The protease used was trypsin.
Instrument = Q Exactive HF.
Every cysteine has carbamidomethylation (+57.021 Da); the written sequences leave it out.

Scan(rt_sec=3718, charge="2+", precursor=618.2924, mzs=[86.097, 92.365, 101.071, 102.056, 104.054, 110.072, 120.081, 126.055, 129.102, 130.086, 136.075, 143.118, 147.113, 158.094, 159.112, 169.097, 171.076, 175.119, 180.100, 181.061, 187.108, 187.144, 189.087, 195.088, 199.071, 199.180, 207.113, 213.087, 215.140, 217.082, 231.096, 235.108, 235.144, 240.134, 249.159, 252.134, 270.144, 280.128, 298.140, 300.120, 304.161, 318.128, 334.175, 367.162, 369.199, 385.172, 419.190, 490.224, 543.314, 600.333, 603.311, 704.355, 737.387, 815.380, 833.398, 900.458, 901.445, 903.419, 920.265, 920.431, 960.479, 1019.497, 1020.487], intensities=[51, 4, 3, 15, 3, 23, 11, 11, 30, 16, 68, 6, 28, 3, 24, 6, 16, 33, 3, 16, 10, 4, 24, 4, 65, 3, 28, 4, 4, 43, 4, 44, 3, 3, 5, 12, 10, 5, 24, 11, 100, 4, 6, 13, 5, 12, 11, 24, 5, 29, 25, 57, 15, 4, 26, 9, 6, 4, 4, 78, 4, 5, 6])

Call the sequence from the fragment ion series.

A neutral mass of 1234.570 Da follows from the precursor at m/z 618.2924 with charge 2+.

y series, C-terminal end first, starting from the mass of water plus a proton (19.018):
y1 175.119: +156.101 = R
y2 304.161: +129.042 = E
y3 419.190: +115.029 = D
y4 490.224: +71.034 = A
y5 603.311: +113.087 = L/I
y6 704.355: +101.044 = T
y7 833.398: +129.043 = E
y8 920.431: +87.033 = S
y9 1019.497: +99.066 = V
From: last y ion; to: whole peptide (MH+); difference: 216.08 = possibly D + T, or E + S

Combined: <gap 216.08>VSETLADER. These steps give only the mass of each gap. Any L could be I.

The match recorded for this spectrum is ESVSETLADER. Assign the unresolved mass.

216.08 = ES (calculated 216.075)
Total: 1234.568 Da calculated, 1234.570 Da from the precursor.

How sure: very high
Peak assignments: [(86.097, "L/I immonium"), (102.056, "a1+"), (158.094, "y1-NH3+"), (159.112, "int. SV-CO"), (169.097, "int. SV-H2O"), (175.119, "y1+"), (187.108, "int. SV"), (187.144, "int. TL-CO"), (189.087, "a2+"), (199.071, "b2-H2O+"), (213.087, "int. ET-H2O"), (215.140, "int. TL"), (217.082, "b2+"), (231.096, "int. ET"), (298.140, "b3-H2O+"), (300.120, "int. SET-H2O"), (304.161, "y2+"), (318.128, "int. SET"), (385.172, "b4-H2O+"), (419.190, "y3+"), (490.224, "y4+"), (603.311, "y5+"), (704.355, "y6+"), (815.380, "y7-H2O+"), (833.398, "y7+"), (920.431, "y8+"), (1019.497, "y9+")]